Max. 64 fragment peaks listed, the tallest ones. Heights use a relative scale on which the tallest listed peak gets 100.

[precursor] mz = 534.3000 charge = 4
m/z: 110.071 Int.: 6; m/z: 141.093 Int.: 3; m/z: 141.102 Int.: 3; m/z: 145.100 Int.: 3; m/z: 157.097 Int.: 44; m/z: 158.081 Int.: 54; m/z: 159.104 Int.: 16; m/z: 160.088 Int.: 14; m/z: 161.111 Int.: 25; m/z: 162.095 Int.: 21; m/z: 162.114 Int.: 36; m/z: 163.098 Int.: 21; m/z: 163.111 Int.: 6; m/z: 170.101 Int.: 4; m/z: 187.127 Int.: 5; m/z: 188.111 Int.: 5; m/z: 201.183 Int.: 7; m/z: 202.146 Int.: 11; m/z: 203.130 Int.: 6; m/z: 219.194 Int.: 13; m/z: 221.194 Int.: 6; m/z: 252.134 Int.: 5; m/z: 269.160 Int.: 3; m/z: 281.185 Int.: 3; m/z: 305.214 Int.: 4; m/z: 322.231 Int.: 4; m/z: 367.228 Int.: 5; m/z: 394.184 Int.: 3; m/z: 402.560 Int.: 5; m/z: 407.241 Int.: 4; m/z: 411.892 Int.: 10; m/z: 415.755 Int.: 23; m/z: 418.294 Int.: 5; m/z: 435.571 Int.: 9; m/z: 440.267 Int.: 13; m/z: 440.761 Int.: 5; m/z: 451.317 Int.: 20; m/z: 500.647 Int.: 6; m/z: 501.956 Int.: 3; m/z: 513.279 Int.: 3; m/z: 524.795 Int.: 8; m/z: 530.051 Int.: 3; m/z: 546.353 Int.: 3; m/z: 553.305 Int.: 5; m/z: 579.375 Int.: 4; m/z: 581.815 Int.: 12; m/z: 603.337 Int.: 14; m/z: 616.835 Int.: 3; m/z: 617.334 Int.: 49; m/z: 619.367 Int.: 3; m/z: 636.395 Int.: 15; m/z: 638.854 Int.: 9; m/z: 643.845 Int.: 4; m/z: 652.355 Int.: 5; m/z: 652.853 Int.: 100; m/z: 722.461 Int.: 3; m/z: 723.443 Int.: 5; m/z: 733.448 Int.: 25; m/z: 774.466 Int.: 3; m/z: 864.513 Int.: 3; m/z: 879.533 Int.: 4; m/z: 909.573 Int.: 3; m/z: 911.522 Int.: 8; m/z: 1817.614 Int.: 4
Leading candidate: [iTRAQ8plex]-IQVEHHGGAAPPGQK[iTRAQ8plex]
Reliability: 99%
Close rivals: none in contention
Mods: an iTRAQ 8-plex tag on the N-terminus and an iTRAQ 8-plex tag on K15 | Molecular formula: C80[13C]14H152N28[15N]2O26 | Calculated monoisotopic mass: 2133.1904 Da | Error: -9.1 ppm | Bonds covered: 13 of 14
Fragment ions: 110.071 -> immonium H, 252.134 -> int. PPG, 305.214 -> tag ion, 367.228 -> y4²⁺, 407.241 -> y5-NH3²⁺, 411.892 -> b9³⁺, 415.755 -> y5²⁺, 418.294 -> b1, 435.571 -> b10³⁺, 451.317 -> y1, 524.795 -> b6²⁺, 530.051 -> precursor-NH3⁴⁺, 546.353 -> b2, 553.305 -> b7²⁺, 579.375 -> y2, 581.815 -> b8²⁺, 617.334 -> b9²⁺, 619.367 -> y3-NH3, 636.395 -> y3, 643.845 -> b10-H2O²⁺, 652.853 -> b10²⁺, 733.448 -> y4, 774.466 -> b4, 911.522 -> b5

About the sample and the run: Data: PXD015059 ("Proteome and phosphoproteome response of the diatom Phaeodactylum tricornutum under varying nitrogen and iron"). Sample from Phaeodactylum tricornutum. Sample conditions: material: cells; fraction: fraction 3. The spectra were recorded on LTQ Orbitrap Velos.